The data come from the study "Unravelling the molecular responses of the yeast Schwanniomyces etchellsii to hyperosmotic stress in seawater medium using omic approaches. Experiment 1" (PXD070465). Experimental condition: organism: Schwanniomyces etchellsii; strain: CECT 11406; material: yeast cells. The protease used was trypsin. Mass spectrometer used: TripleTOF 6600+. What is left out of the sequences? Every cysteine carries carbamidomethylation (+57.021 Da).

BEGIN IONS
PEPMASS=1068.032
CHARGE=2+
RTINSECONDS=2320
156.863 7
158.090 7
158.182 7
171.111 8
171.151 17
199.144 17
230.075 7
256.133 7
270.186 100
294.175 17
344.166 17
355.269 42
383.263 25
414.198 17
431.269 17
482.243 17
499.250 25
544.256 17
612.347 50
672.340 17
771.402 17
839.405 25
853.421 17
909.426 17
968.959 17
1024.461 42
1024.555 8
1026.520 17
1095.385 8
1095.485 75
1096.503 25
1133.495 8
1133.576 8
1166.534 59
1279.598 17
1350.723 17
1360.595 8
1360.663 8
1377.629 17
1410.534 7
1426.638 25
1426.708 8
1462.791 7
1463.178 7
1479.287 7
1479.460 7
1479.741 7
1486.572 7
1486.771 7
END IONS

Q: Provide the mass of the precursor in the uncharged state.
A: 2134.049 Da [(m/z − 1.00728) × 2].

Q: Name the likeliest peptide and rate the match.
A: VVAINDPFIAADYASYMFK [confident, 99%]

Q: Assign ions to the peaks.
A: 171.151 -> a2, 199.144 -> b2, 270.186 -> b3, 383.263 -> b4, 414.198 -> int(AIND), 612.347 -> b6, 909.426 -> y7, 968.959 -> y17^2, 1024.461 -> y8, 1095.485 -> y9, 1166.534 -> y10, 1279.598 -> y11, 1426.708 -> y12

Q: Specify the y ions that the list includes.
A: y7, y8, y9, y10, y11, y12 and y17.

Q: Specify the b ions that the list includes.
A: b2, b3, b4 and b6.